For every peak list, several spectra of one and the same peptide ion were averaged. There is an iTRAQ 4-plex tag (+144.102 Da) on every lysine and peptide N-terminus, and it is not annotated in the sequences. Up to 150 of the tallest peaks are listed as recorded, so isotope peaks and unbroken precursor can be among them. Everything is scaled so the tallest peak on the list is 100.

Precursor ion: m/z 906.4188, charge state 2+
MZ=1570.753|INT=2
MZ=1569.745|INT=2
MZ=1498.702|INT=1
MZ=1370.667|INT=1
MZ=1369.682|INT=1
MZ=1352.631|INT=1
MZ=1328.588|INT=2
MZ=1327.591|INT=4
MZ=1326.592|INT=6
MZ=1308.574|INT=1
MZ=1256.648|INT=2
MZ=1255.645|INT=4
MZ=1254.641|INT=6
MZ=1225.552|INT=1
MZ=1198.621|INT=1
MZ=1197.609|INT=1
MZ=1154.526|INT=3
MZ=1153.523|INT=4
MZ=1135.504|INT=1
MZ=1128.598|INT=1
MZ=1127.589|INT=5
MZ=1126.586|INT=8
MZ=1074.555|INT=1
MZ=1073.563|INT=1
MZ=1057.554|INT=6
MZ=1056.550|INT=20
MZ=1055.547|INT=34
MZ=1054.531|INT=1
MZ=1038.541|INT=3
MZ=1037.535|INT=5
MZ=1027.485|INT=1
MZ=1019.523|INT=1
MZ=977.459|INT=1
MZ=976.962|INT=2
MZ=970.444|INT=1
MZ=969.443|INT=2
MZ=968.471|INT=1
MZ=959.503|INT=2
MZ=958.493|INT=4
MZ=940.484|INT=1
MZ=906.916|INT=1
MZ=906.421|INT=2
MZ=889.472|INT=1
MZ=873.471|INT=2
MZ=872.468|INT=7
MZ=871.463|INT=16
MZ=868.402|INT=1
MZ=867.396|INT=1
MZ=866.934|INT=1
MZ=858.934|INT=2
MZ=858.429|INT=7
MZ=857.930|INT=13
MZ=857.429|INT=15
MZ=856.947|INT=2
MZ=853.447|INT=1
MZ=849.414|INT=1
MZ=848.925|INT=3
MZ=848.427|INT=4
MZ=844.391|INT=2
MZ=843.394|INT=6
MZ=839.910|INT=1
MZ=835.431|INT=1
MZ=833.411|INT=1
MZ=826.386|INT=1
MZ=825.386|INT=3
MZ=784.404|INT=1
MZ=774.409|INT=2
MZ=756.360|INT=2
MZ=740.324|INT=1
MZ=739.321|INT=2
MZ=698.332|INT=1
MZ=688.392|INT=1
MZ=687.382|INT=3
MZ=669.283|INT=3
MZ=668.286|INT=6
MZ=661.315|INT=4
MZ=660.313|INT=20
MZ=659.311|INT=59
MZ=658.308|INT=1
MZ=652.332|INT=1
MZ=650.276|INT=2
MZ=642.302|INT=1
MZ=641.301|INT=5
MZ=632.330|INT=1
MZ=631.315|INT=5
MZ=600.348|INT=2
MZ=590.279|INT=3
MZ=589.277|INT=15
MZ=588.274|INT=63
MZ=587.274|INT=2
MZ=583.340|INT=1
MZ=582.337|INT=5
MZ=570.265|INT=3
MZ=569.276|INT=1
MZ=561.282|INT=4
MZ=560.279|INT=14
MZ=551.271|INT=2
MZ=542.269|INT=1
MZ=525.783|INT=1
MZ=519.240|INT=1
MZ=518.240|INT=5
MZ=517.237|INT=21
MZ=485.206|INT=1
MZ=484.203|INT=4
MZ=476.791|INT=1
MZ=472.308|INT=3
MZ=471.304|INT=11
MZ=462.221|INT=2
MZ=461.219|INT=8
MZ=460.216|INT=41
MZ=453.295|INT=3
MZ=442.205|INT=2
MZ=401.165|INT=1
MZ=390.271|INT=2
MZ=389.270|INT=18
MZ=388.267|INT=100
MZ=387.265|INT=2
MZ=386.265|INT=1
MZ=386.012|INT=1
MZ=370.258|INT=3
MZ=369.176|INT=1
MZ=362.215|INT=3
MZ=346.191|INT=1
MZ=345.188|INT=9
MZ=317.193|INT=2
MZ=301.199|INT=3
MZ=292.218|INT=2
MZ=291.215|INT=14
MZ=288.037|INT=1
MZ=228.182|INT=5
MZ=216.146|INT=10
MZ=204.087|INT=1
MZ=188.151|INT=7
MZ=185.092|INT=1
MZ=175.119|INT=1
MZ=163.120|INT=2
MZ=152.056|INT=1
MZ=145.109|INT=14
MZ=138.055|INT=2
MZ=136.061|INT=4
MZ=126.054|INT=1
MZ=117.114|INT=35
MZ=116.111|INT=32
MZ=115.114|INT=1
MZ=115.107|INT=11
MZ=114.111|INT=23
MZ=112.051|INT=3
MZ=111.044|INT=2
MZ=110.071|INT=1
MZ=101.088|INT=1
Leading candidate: AEDGAAPSPSSET[Phospho]PK
Estimated confidence: 98%
Close rivals: none
Modified residues: phosphorylation on T13
Elemental formula: C67[13C]6H119N18[15N]2O31P
Theoretical neutral mass: 1810.8230 Da
Intensity explained: 87%
Bonds covered: 12 of 14
Organism: Mus musculus
Peak identities: [(388.267, "y2"), (588.274, "b5"), (659.311, "b6"), (460.216, "b3"), (117.114, "reporter"), (1055.547, "y9-H3PO4"), (116.111, "reporter"), (114.111, "reporter"), (517.237, "b4"), (1056.550, "y9-H3PO4 M+1"), (660.313, "b6 M+1"), (389.270, "y2 M+1"), (871.463, "y7-H3PO4"), (589.277, "b5 M+1"), (857.429, "precursor-H3PO4²⁺"), (291.215, "y1"), (145.109, "intact tag"), (560.279, "a5"), (857.930, "precursor-H3PO4²⁺ M+1"), (115.107, "reporter"), (471.304, "y3-H3PO4"), (216.146, "b1"), (345.188, "b2"), (461.219, "b3 M+1"), (1126.586, "y10-H3PO4"), (858.429, "precursor-H3PO4²⁺ M+2"), (872.468, "y7-H3PO4 M+1"), (188.151, "a1"), (1254.641, "y12-H3PO4"), (843.394, "b8"), (1326.592, "b13-H3PO4"), (1057.554, "y9-H3PO4 M+2"), (1127.589, "y10-H3PO4 M+1"), (631.315, "a6"), (518.240, "b4 M+1"), (641.301, "b6-H2O"), (958.493, "y8-H3PO4"), (1255.645, "y12-H3PO4 M+1"), (1327.591, "b13-H3PO4 M+1"), (1153.523, "y9"), (661.315, "b6 M+2"), (561.282, "a5 M+1"), (570.265, "b5-H2O"), (687.382, "y5-H3PO4"), (370.258, "y2-H2O"), (825.386, "b8-H2O"), (590.279, "b5 M+2"), (472.308, "y3-H3PO4 M+1"), (1154.526, "y9 M+1"), (600.348, "y4-H3PO4"), (969.443, "y7"), (442.205, "b3-H2O"), (844.391, "b8 M+1"), (317.193, "a2"), (1256.648, "y12-H3PO4 M+2"), (390.271, "y2 M+2"), (774.409, "y6-H3PO4"), (551.271, "y3-H2O"), (873.471, "y7-H3PO4 M+2"), (858.934, "precursor-H3PO4²⁺ M+3"), (462.221, "b3 M+2"), (292.218, "y1 M+1"), (906.421, "precursor²⁺"), (1328.588, "b13-H3PO4 M+2"), (756.360, "b7"), (959.503, "y8-H3PO4 M+1"), (1369.682, "y13-H3PO4"), (1128.598, "y10-H3PO4 M+2"), (688.392, "y5-H3PO4 M+1"), (970.444, "y7 M+1"), (642.302, "b6-H2O M+1"), (115.114, "reporter"), (826.386, "b8-H2O M+1"), (1027.485, "b10"), (185.092, "int. PS"), (1370.667, "y13-H3PO4 M+1"), (1225.552, "b12-H2O"), (346.191, "b2 M+1"), (906.916, "precursor²⁺ M+1"), (369.176, "int. PSPS"), (1135.504, "y9-H2O"), (1498.702, "y14-H3PO4"), (1352.631, "y12"), (519.240, "b4 M+2"), (401.165, "int. PSSE"), (569.276, "y3")]

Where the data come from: The sample comes from Mus musculus. Dissociation method: HCD.